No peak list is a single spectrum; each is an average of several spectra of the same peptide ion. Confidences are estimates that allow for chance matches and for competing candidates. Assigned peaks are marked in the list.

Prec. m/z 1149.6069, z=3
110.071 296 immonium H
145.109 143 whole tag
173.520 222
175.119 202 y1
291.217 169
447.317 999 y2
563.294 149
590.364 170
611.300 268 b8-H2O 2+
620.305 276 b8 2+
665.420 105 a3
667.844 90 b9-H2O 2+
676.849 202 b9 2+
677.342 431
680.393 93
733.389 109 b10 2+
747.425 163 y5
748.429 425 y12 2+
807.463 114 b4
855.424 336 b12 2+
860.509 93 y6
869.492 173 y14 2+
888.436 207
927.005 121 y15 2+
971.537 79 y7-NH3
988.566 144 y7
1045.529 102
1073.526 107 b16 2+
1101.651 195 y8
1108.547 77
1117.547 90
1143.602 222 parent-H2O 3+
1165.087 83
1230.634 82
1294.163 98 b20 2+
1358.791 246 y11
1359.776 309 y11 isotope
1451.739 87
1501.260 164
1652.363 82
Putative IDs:
* [iTRAQ4plex]-K[iTRAQ4plex]EFNC[Carbamidomethyl]NGTIIEDIEHGSIIQLQGDK[iTRAQ4plex]R: firm
Mods: an iTRAQ 4-plex tag on the N-terminus, an iTRAQ 4-plex tag on K1, carbamidomethylation on C5 and an iTRAQ 4-plex tag on K25; Molecular formula: C140[13C]9H244N41[15N]3O47S; Calculated mass: 3445.7989 Da; Explained intensity: 71%

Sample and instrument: The sample originates from Plasmodium falciparum. Fragmentation method: HCD.